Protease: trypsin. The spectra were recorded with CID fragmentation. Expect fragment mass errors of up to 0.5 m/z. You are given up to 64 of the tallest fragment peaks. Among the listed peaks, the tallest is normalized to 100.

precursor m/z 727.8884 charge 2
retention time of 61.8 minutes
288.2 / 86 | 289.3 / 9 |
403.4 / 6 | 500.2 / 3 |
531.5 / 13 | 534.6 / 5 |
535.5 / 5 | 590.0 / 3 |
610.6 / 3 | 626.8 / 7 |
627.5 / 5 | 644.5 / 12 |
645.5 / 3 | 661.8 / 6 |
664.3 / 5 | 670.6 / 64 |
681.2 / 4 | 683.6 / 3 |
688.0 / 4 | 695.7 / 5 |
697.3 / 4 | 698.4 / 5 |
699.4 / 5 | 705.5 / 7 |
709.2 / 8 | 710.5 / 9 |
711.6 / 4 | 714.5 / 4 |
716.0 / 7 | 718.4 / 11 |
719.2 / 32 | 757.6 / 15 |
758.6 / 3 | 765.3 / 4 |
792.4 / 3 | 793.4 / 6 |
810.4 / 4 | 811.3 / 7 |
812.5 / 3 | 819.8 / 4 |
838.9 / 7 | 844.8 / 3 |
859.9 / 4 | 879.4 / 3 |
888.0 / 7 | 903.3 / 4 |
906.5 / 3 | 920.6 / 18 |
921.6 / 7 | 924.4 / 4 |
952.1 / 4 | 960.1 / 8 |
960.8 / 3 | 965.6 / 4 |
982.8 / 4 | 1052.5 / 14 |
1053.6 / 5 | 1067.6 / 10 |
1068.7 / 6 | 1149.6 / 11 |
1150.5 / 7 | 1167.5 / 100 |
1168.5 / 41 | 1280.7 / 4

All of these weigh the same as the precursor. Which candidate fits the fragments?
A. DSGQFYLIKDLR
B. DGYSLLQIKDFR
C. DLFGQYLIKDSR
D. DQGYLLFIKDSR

Candidate A.

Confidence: 99%
Annotated peaks:
288.2: y2
403.4: y3
531.5: y4
644.5: y5
645.5: y5 iso1
670.6: y11^2+
681.2: b6-17
698.4: b6
719.2: precursor-18^2+
757.6: y6
758.6: y6 iso1
793.4: b7-18
811.3: b7
906.5: b8-18
920.6: y7
921.6: y7 iso1
924.4: b8
1052.5: b9
1053.6: b9 iso1
1067.6: y8
1068.7: y8 iso1
1149.6: b10-18
1167.5: b10
1168.5: b10 iso1
1280.7: b11